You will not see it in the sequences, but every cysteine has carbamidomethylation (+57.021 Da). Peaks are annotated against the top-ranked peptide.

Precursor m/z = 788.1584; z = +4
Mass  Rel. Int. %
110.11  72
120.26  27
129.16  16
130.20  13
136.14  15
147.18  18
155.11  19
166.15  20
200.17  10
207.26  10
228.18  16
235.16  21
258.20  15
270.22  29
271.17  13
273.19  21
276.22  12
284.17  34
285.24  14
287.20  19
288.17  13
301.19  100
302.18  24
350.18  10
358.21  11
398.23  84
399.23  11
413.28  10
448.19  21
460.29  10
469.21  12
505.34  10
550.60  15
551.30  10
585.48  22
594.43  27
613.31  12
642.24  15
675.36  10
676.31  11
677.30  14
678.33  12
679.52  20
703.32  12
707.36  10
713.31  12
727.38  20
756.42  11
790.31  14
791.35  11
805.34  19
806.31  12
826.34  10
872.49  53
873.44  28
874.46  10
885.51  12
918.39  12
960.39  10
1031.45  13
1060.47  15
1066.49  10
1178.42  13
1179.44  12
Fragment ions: 147.18 [y1], 276.22 [y2], 460.29 [y4], 676.31 [y6], 872.49 [y8], 505.34 [y9++], 1066.49 [y10], 885.51 [y16++], 707.36 [y19+++], 301.19 [b2], 448.19 [b3], 677.30 [b6], 805.34 [b7], 918.39 [b8], 1031.45 [b9], 129.16 [y1-H2O], 258.20 [y2-H2O], 273.19 [a2], 110.11 [Imm-H], 136.14 [Imm-Y], 806.31 [b7 isotope], 873.44 [y8 isotope]
Likeliest peptide: YHFSAAQILPHDSYLINLGHPVSEALEK [99%]
PTMs: none
Elemental formula: C145H217N37O42
Calculated mass: 3148.5982 Da
Error: +2.0 ppm
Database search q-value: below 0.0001
Order taken from the database: Y1-H2, S4-A6, P10-D12, S13-L18, P21-V22, S23-E24, A25-L26

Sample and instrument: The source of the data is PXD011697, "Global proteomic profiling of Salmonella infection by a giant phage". Species of origin: Salmonella phage SPN3US. The sample: material: cells; medium: M9CA medium with glucose. Digest: trypsin. The instrument used was Orbitrap Fusion Lumos. Fragment m/z values are accurate only to about 0.5.